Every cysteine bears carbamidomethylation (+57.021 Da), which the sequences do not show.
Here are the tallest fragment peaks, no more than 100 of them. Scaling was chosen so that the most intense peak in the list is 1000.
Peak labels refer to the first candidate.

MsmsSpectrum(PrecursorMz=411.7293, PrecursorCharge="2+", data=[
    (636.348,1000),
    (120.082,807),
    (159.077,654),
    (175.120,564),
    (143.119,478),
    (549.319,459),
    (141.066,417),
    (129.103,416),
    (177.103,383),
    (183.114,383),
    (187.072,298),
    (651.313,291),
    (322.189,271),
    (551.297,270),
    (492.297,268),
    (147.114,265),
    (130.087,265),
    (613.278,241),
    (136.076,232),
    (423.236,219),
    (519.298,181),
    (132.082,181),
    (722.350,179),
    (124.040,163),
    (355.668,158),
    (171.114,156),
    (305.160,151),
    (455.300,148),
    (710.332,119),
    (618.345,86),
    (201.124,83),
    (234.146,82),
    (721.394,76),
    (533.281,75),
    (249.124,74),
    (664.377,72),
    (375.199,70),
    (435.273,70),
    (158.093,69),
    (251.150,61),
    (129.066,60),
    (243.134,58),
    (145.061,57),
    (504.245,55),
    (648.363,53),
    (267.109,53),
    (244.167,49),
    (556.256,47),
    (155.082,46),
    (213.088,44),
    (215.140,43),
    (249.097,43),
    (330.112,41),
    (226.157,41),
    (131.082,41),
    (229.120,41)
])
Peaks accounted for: 120.082 [imm(F)]; 131.082 [a2]; 141.066 [b2-H2O]; 158.093 [y1-NH3]; 159.077 [b2]; 175.120 [y1]; 244.167 [a3]; 305.160 [y2-NH3]; 322.189 [y2]; 423.236 [y3]; 533.281 [y4-H2O]; 551.297 [y4]; 664.377 [y5]; 721.394 [y6]
Best match: TGLQTFR (confidence 0.50); TGIQTFR (confidence 0.50)
Precursor neutral mass: 821.444 Da

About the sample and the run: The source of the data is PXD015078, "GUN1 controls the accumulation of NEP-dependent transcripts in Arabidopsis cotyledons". The sample under study is from Arabidopsis thaliana. Conditions of this sample: strain: Col-0; genotype: wild type; material: seedlings (cotyledons); treatment: lincomycin; time: 6 days after sowing; extract: soluble protein fraction. For digestion, trypsin was used. Spectra from Q Exactive.